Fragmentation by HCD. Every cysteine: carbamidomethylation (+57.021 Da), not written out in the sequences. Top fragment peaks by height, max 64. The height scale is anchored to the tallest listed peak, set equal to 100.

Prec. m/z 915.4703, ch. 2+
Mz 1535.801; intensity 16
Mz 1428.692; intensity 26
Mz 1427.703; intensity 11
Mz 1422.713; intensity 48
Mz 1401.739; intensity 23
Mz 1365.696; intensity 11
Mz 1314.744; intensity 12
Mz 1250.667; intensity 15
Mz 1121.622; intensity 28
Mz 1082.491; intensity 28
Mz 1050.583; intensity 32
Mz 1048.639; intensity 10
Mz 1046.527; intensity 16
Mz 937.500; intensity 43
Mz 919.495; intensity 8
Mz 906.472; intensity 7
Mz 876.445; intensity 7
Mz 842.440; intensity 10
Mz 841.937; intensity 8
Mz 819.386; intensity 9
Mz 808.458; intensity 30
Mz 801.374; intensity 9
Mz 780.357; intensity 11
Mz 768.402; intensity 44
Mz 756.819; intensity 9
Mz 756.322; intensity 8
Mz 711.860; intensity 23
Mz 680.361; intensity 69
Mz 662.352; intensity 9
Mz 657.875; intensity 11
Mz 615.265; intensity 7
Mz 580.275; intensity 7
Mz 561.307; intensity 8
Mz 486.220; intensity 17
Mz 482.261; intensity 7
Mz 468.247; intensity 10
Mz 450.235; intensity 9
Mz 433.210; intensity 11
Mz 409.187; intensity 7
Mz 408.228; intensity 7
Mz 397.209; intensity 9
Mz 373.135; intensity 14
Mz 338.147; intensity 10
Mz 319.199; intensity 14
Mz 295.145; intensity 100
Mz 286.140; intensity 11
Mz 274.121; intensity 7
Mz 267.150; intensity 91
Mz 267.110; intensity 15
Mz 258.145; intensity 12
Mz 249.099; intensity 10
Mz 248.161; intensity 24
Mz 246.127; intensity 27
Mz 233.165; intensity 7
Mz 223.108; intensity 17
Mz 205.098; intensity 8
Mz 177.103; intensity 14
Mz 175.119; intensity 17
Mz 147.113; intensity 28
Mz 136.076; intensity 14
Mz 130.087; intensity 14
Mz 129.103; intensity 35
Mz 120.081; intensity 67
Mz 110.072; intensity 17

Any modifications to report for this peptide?
Nope.

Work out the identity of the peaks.
b2: 295.145
a2: 267.150
y6: 680.361
immonium F: 120.081
y13: 1422.713
y14^2: 768.402
y8: 937.500
y1-18: 129.103
y9: 1050.583
y7: 808.458
y10: 1121.622
y1: 147.113
y2: 248.161
y13^2: 711.860
y14: 1535.801
y11: 1250.667
int GDEA: 373.135
y1-17: 130.087
y3: 319.199
immonium Y: 136.076
int EK: 258.145
b7: 780.357
int IGD: 286.140
int FIGD: 433.210
y12: 1365.696
y15^2 M+1: 842.440
y6-18: 662.352
y15^2: 841.937
y8-18: 919.495
b5: 580.275
y4: 482.261
p-18^2: 906.472
b3: 408.228

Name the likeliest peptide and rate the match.
FFIGDEAIEKPTYATK (very high, 99%)

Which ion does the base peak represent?
m/z: 295.145 | Ion: b2 | Description: the first 2 residues (FF), charge 1+

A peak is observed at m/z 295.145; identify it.
The identity of the m/z 295.145 peak is b2: the first 2 residues (FF), charge 1+.

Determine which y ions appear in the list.
y1, y2, y3, y4, y6, y7, y8, y9, y10, y11, y12, y13, y14 and y15.

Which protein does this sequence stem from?
Actin-related protein 3 (ACTR3, P61158), residues 60 to 75.